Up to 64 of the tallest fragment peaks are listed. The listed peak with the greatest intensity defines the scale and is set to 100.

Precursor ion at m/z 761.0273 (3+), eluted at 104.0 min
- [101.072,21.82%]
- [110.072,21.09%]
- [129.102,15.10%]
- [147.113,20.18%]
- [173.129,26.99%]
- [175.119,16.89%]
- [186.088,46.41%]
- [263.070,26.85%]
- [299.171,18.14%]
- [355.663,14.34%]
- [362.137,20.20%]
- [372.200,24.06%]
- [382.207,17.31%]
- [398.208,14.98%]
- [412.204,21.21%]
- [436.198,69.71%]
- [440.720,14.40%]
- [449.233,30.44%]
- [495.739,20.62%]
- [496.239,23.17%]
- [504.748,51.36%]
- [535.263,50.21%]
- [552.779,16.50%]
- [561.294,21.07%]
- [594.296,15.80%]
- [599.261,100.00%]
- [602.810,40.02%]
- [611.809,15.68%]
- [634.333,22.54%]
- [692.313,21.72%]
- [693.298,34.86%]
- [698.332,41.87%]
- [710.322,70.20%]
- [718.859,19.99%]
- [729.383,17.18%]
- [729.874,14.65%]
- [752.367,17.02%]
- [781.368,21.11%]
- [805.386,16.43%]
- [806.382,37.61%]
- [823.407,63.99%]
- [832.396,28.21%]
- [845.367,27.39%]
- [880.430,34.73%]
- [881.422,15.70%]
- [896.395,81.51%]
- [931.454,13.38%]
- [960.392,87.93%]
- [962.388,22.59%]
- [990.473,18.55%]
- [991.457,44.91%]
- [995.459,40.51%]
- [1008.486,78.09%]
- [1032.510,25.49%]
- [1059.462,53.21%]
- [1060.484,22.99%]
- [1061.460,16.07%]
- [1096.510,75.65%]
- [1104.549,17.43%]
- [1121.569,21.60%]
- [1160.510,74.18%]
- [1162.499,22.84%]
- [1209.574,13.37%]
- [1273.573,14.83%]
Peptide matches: {"QQHGSTAIGQITVDM(+15.99)VYGGM(+15.99)R": "99%"}
Modifications: oxidation on M15 and oxidation on M20
Monoisotopic mass: 2280.0627 Da
Matched intensity: 81%
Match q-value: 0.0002
Protein: Citrate synthase (CS, A0A8V1A0Y3)
Position in protein: 57-77
Peaks accounted for:
- 101.072: a1
- 110.072: immonium H
- 175.119: y1
- 186.088: internal-GQ
- 263.070: internal-DM(+15.99)
- 299.171: internal-IGQ
- 355.663: b7++
- 362.137: internal-VDM(+15.99)
- 372.200: y4-CH4SO
- 412.204: b8++
- 436.198: y4
- 440.720: b9++
- 495.739: b10-H2O++
- 496.239: b10-NH3++
- 504.748: b10++
- 535.263: y5-CH4SO
- 552.779: b11-NH3++
- 561.294: b11++
- 599.261: y5
- 602.810: b12-H2O++
- 611.809: b12++
- 634.333: y6-CH4SO
- 692.313: b7-H2O
- 693.298: b7-NH3
- 698.332: y6
- 710.322: b7
- 718.859: b14++
- 781.368: y7-CH4SO
- 805.386: b8-H2O
- 806.382: b8-NH3
- 823.407: b8
- 845.367: y7
- 880.430: b9
- 896.395: y8-CH4SO
- 960.392: y8
- 990.473: b10-H2O
- 991.457: b10-NH3
- 995.459: y9-CH4SO
- 1008.486: b10
- 1059.462: y9
- 1096.510: y10-CH4SO
- 1104.549: b11-NH3
- 1121.569: b11
- 1160.510: y10

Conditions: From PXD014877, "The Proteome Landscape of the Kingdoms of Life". Conditions of this sample: organism: Gallus gallus; fraction: high-pH fraction 7. Protease used: trypsin. Instrument: Q Exactive (fragmentation by HCD).